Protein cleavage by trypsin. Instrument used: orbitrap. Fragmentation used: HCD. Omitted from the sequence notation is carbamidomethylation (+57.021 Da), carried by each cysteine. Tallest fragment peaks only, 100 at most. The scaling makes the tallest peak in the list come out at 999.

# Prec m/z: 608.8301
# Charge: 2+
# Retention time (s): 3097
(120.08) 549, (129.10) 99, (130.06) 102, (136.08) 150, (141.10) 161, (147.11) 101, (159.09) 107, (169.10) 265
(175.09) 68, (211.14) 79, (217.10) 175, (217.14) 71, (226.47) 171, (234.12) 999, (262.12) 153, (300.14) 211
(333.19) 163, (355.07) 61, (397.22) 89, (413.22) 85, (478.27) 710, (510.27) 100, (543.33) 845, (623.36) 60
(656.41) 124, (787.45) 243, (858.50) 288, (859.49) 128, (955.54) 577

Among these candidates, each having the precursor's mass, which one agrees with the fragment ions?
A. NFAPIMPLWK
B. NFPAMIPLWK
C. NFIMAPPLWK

The peptide is NFPAMIPLWK (B). b and y ions with a match: 7 for A, 9 for B and 6 for C.

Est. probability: 99%
Interpreted peaks: y1 147.11; y2 333.19; y4 543.33; y5 656.41; y6 787.45; y7 858.50; y8 955.54; y8^2 478.27; b2 262.12; y1-18 129.10; a2 234.12; int. PA-28 141.10; int. PA 169.10; int. IP 211.14; int. PAM 300.14; int. PLW 397.22; int. PAMI 413.22; int. PAMIP 510.27; immonium F 120.08; immonium W 159.09